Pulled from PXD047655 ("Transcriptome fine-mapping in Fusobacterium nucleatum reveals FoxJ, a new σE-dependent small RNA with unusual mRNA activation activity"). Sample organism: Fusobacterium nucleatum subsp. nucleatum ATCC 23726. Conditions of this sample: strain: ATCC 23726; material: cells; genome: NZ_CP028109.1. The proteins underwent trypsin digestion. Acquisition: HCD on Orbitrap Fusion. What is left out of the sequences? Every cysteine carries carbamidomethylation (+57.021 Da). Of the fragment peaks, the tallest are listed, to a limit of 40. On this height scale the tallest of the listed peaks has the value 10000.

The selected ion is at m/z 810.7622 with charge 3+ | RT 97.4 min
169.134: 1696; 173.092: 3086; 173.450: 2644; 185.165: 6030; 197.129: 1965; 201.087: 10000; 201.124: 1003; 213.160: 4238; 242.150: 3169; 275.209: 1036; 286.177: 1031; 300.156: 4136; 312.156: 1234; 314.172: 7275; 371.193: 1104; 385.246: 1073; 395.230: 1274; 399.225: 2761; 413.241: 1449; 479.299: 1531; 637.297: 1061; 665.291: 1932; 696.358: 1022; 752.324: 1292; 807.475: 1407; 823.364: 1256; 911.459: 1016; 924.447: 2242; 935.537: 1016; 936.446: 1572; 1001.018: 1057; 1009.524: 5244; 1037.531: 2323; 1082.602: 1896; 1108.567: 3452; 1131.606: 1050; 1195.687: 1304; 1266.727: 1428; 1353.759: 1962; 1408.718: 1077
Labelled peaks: y2 +KK (275.209); y4 +GF (479.299); y7 +SLQ (807.475); y8 +Q (935.537); y9 +F (1082.602); y10 +L (1195.687); y11 +A (1266.727); y12 +S (1353.759); y16²⁺ (911.459); y18²⁺ +PV (1009.524); b2 +AE (201.087); b3 +I (314.172); b4 +V (413.241); y18-NH3²⁺ (1001.018); b4-H2O (395.230); a2 (173.092); a3 (286.177); a4 (385.246); int. VP-CO (169.134); int. IV-CO (185.165); int. VP (197.129); int. SL (201.124); int. IV (213.160); int. LQ (242.150); int. PVD (312.156); int. PVDSEH (665.291)
Best candidate: AEIVPVDSEHSALFQSLQGFKK (99%)
Monoisotopic mass: 2429.2591 Da
Error: +2.3 ppm
Matched intensity: 71%
Bonds covered: 12 of 21
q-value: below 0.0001
Protein: 1-deoxy-D-xylulose 5-phosphate reductoisomerase (dxr, Q8R622)
Location: 142-163
Observed mass: 2429.265 Da
Order not fixed by the main ion series: A1-E2, P5-V6, D7-H10, S16-Q18, G19-F20